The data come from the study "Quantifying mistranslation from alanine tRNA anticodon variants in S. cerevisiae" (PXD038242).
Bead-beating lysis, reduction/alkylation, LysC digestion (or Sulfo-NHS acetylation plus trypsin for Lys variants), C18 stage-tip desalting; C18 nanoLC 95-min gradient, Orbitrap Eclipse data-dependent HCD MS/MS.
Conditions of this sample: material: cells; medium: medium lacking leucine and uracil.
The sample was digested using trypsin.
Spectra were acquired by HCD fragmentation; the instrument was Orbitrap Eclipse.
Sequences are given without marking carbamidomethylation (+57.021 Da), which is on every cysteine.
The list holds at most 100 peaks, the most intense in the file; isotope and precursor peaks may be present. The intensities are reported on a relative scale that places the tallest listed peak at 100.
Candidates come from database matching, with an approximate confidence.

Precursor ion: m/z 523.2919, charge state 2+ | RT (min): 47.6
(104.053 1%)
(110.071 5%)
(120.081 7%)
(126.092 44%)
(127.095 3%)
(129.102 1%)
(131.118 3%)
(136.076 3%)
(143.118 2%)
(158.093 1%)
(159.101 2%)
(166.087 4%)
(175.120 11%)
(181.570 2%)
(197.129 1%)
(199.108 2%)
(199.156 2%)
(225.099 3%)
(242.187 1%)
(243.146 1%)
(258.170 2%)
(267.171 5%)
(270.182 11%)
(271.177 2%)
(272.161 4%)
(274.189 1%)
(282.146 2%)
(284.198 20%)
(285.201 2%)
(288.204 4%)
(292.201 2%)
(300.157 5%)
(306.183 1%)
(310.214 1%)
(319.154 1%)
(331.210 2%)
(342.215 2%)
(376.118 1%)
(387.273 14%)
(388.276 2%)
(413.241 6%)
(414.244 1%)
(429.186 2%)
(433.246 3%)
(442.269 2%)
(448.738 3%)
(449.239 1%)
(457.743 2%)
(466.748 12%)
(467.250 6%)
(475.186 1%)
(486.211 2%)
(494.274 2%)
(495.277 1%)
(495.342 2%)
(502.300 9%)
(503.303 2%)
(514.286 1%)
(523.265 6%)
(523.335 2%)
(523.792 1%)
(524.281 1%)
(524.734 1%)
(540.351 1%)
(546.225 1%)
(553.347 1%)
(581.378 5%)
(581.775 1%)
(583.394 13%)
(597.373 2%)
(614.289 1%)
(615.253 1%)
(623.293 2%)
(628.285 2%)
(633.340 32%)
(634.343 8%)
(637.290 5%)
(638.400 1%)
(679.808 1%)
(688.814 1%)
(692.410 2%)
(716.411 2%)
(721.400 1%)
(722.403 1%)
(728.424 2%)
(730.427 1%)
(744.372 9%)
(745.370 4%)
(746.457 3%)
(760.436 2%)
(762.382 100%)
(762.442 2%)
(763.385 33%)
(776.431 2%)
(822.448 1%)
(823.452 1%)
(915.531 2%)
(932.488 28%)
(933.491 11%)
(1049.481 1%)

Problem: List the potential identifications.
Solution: LK[Acetyl]EMDVLR 99%

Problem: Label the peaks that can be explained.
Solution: 104.053 imm. M, 126.092 imm. K(ac)-NH3, 127.095 imm. K(ac)-NH3 M+1, 143.118 imm. K(ac), 158.093 y1-NH3, 175.120 y1, 267.171 b2-NH3, 271.177 y2-NH3, 272.161 internal-K[Acetyl]E-CO, 282.146 internal-K[Acetyl]E-H2O, 284.198 b2, 285.201 b2 M+1, 288.204 y2, 300.157 internal-K[Acetyl]E, 376.118 internal-EMD, 387.273 y3, 388.276 y3 M+1, 413.241 b3, 414.244 b3 M+1, 457.743 y7-H2O++, 466.748 y7++, 467.250 y7++ M+1, 475.186 internal-EMDV, 502.300 y4, 503.303 y4 M+1, 514.286 prec-H2O++, 546.225 internal-K[Acetyl]EMD, 633.340 y5, 634.343 y5 M+1, 744.372 y6-H2O, 745.370 y6-H2O M+1, 762.382 y6, 763.385 y6 M+1, 932.488 y7, 933.491 y7 M+1

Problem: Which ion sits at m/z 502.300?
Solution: What appears at m/z 502.300 is y4, namely the last 4 residues (DVLR), charge 1+.